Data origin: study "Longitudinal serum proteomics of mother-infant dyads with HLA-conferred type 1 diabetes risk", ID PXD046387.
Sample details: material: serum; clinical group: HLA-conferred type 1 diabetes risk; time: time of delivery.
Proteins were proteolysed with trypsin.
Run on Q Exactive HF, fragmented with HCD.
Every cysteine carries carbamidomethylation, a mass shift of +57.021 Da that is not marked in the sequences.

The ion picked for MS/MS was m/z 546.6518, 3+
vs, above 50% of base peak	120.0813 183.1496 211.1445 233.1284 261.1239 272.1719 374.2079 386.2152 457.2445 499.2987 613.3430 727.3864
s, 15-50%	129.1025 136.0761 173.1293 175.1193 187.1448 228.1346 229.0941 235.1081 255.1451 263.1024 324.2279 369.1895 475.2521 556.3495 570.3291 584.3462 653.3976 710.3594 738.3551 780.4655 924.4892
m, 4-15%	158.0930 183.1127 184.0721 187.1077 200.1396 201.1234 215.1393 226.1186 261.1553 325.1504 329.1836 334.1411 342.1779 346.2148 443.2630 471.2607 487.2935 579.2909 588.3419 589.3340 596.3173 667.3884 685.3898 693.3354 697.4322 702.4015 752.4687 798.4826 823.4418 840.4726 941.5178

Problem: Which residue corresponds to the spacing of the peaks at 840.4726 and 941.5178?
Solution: A residue mass of 101.0477, that of threonine (T), matches the observed gap of 101.0452.

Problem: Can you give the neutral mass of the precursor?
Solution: M = (m/z − 1.00728) × 3 = 1636.934 Da.

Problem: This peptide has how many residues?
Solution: The peptide has 14 residues.

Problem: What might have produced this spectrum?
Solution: LPIPYITINNLNPR
Reliability: very strong, 98%
Could also be: none close

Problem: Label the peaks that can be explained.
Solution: {"136.0761": "Y immonium", "158.0930": "y(1)-NH3", "175.1193": "y(1)", "183.1496": "a(2)", "187.1448": "int IT-CO", "200.1396": "int IN-CO", "211.1445": "b(2)", "215.1393": "int IT", "228.1346": "int IN", "229.0941": "int NN", "233.1284": "int PY-CO", "255.1451": "y(2)-NH3", "261.1239": "int PY", "272.1719": "y(2)", "324.2279": "b(3)", "329.1836": "int TIN", "342.1779": "int INN", "369.1895": "y(3)-NH3", "374.2079": "int IPY", "386.2152": "y(3)", "471.2607": "y(8)++", "487.2935": "int IPYI", "499.2987": "y(4)", "556.3495": "a(5)", "584.3462": "b(5)", "588.3419": "int PYITI", "596.3173": "y(5)-NH3", "613.3430": "y(5)", "685.3898": "int PIPYIT", "697.4322": "b(6)", "710.3594": "y(6)-NH3", "727.3864": "y(6)", "780.4655": "b(7)-H2O", "798.4826": "b(7)", "823.4418": "y(7)-NH3", "840.4726": "y(7)", "924.4892": "y(8)-NH3", "941.5178": "y(8)"}

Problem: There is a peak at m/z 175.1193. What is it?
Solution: The peak at m/z 175.1193 is y(1): the last residue (R), charge 1+.

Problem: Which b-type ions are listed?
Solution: b2, b3, b5, b6 and b7.

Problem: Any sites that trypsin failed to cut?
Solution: No missed cleavages.

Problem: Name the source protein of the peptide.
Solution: Pregnancy-specific beta-1-glycoprotein 9 (PSG9, Q00887), residues 239 to 252.